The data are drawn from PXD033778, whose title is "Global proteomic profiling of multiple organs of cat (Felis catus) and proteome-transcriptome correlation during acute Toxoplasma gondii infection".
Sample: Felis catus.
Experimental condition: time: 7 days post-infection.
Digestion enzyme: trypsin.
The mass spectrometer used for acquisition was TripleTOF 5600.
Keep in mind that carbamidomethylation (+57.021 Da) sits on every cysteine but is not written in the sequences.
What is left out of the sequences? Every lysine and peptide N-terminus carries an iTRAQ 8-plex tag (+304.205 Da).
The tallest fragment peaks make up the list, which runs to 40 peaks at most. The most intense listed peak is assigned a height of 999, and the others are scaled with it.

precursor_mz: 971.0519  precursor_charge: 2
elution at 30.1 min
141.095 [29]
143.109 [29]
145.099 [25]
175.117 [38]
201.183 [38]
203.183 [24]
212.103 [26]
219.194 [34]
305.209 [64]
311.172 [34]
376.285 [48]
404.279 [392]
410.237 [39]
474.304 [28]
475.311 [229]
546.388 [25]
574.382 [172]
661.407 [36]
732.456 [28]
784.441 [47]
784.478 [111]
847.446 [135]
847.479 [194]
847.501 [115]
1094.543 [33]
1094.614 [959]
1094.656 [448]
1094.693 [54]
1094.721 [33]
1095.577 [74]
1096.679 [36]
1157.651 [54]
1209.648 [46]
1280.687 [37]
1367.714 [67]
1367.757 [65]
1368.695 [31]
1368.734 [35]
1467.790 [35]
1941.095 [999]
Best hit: VAVSADPNVPNVVVTR (near certain, 99%)
Modified residues: only the fixed ones | Elemental formula: C78[13C]7H145N24[15N]O26 | Monoisotopic mass: 1940.0998 Da | Error: -5.4 ppm | Bond coverage: 10 of 15 | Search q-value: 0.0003 | Protein match: Rho GDP-dissociation inhibitor 1 (ARHGDIA, A0ABI7YR66) | Residues: 115-130 | Organism: Felis catus | Residues whose order the peaks leave open: P7-V9, P10-N11, V13-T15
Annotation:
precursor: 1941.095
y10: 1094.614
b1: 404.279
b2: 475.311
b6: 847.479
b3: 574.382
y7: 784.478
y13: 1367.714
whole tag: 305.209
b9: 1157.651
a1: 376.285
y11: 1209.648
int VPNV: 410.237
y1: 175.117
y12: 1280.687
b4: 661.407
b12: 1467.790
b11: 1368.734
int PNV: 311.172
y4: 474.304
b5: 732.456
int PN: 212.103
a3: 546.388